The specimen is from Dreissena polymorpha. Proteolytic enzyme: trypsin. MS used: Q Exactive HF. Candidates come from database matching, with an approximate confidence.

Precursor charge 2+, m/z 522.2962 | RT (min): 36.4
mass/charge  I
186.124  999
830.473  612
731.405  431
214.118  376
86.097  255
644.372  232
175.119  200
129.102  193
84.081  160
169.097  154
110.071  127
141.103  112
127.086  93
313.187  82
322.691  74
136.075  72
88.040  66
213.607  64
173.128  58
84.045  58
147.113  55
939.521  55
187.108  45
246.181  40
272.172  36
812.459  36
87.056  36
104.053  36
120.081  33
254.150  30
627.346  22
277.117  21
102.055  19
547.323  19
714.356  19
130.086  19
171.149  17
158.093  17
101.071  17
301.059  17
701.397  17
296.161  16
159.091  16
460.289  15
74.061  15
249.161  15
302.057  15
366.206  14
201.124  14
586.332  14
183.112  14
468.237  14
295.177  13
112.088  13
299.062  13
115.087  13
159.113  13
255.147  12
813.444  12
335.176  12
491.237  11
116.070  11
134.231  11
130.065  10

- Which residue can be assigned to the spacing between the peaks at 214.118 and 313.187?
  The step is 99.069; valine (V) has residue mass 99.068 and matches it.

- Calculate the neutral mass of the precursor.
  Mass (neutral) 1042.578 Da, computed as (m/z − 1.00728) × 2.

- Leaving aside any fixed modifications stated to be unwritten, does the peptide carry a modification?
  Negative.

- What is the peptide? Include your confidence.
  * NVVSPSTALR (99%)

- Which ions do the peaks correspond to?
  74.061 = immonium T, 86.097 = immonium L/I, 87.056 = a1, 112.088 = immonium R-NH3, 158.093 = y1-NH3, 159.113 = int. VS-CO, 169.097 = int. VS-H2O, 175.119 = y1, 186.124 = a2, 187.108 = int. VS, 214.118 = b2, 295.177 = b3-H2O, 296.161 = b3-NH3, 313.187 = b3, 322.691 = y6^2+, 366.206 = y7^2+, 460.289 = y4, 547.323 = y5, 627.346 = y6-NH3, 644.372 = y6, 731.405 = y7, 812.459 = y8-H2O, 813.444 = y8-NH3, 830.473 = y8

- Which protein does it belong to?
  NADH dehydrogenase [ubiquinone] 1 beta subcomplex subunit 6 (DPMN_089876, A0A9D4QYL7), residues 119 to 128.

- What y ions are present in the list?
  y1, y4, y5, y6, y7 and y8.

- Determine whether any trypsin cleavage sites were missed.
  Missed sites: 0.